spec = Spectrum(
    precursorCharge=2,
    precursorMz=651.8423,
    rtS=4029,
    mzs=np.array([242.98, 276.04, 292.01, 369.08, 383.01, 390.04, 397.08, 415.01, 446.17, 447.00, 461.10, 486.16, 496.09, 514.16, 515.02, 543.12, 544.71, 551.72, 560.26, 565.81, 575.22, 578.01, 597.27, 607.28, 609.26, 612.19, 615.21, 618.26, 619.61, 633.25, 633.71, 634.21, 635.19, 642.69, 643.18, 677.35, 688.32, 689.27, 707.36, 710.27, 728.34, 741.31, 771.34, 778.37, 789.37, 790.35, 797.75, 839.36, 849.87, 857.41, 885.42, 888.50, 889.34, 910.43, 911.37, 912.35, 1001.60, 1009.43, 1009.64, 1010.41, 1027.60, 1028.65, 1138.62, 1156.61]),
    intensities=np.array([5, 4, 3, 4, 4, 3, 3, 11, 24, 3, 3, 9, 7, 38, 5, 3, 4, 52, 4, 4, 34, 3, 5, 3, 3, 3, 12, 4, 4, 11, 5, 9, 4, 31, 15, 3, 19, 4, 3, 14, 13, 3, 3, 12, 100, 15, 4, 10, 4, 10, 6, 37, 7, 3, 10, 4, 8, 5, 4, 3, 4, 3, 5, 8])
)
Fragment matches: 276.04: y2; 446.17: y4; 575.22: y5; 688.32: y6; 789.37: y7; 888.50: y8; 1001.60: y9; 565.81: y10++; 415.01: b4; 514.16: b5; 615.21: b6; 728.34: b7; 857.41: b8; 1027.60: b10; 1156.61: b11; 771.34: y7-H2O; 397.08: b4-H2O; 496.09: b5-H2O; 597.27: b6-H2O; 710.27: b7-H2O; 839.36: b8-H2O; 1009.43: b10-H2O; 1138.62: b11-H2O; 486.16: a5; 642.69: precursor-H2O++; 447.00: y4 isotope; 515.02: b5 isotope; 689.27: y6 isotope; 790.35: y7 isotope; 889.34: y8 isotope; 1028.65: b10 isotope
Rank 1: GDELVTIEGLEK
Confidence: about even
Could also be: GDEIVTIEGLEK (about even)
Mass alone cannot separate the I and L versions.
Measured neutral mass: 1301.670 Da

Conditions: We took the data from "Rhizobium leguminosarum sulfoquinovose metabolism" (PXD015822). Derived from Rhizobium cf. leguminosarum. Digest: trypsin. Mass spectrometer LTQ Orbitrap Elite, fragmentation CID. Fragment masses are of low resolution, good to about 0.5 m/z.